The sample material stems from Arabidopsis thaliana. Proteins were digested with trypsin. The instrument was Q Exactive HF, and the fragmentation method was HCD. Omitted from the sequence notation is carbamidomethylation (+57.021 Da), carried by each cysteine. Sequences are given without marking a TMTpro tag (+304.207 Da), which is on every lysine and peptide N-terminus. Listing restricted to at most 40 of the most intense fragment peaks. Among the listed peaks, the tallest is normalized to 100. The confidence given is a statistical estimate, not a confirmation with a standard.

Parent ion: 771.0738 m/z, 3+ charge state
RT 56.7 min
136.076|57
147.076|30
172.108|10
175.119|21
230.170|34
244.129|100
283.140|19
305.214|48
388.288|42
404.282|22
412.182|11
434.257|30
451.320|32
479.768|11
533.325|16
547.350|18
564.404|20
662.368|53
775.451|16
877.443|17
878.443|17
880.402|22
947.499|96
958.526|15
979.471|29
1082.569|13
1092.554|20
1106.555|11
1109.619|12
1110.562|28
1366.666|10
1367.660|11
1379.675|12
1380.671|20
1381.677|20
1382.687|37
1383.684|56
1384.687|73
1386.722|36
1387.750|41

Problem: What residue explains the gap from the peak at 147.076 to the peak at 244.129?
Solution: The gap equals 97.053 and corresponds to proline (P), which has a residue mass of 97.053.

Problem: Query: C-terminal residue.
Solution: Glutamine [Q].

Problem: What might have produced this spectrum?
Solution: VEELGDYPGQENKPQ (confidence 0.99)

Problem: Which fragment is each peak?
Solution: 136.08 imm Y, 147.08 y1, 244.13 y2, 283.14 internal PGQ, 305.21 cleaved tag, 404.28 b1, 412.18 internal PGQE, 533.33 b2, 662.37 b3, 775.45 b4, 947.50 b6, 958.53 internal PGQENK, 1082.57 a7, 1092.55 b7-H2O, 1110.56 b7

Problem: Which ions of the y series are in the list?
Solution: y1 and y2.

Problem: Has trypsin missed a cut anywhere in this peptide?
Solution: Zero.

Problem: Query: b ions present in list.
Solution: b1, b2, b3, b4, b6 and b7.

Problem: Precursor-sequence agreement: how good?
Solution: The calculated m/z is 771.0736, so the error is +0.3 ppm.